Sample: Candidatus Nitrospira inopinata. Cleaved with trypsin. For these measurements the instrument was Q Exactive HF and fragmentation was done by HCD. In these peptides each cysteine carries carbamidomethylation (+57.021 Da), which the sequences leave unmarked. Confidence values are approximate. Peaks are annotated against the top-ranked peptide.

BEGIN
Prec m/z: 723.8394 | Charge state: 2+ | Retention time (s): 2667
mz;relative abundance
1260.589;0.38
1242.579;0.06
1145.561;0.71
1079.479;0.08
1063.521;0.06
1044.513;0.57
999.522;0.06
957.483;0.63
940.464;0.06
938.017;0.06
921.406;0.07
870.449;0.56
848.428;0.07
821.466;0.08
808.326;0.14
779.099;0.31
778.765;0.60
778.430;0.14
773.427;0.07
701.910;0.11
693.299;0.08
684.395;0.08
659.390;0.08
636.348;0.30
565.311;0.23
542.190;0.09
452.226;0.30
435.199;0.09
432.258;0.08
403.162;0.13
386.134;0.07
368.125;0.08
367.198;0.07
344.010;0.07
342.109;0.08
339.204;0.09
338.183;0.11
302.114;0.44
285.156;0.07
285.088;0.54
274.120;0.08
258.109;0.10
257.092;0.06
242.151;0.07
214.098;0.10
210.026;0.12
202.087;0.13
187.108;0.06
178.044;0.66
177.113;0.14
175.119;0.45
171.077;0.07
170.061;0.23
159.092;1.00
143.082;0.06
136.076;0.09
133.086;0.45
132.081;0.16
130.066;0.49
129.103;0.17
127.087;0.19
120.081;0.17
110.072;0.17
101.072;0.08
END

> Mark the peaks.
imm(W) at 159.09 | y(10) at 1145.56 | y(8) at 957.48 | y(9) at 1044.51 | y(7) at 870.45 | y(1) at 175.12 | b(2) at 302.11 | y(11) at 1260.59 | y(5) at 636.35 | y(3) at 452.23 | y(4) at 565.31 | imm(F) at 120.08 | b(3) at 403.16 | y(2) at 338.18 | y(3)-NH3 at 435.20 | imm(Y) at 136.08 | a(2) at 274.12 | y(11)-H2O at 1242.58

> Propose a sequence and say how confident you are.
WDTSSFSAINYR (confidence 99%)

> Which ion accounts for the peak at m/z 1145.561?
The signal at m/z 1145.561 is annotated y(10): the last 10 residues (TSSFSAINYR), charge 1+.

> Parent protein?
Putative Vitamin B12 transporter BtuB (NITINOP_2550, A0A0S4L0I7), residues 210 to 221.

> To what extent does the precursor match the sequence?
theoretical_mz=723.8360; error=+4.6 ppm.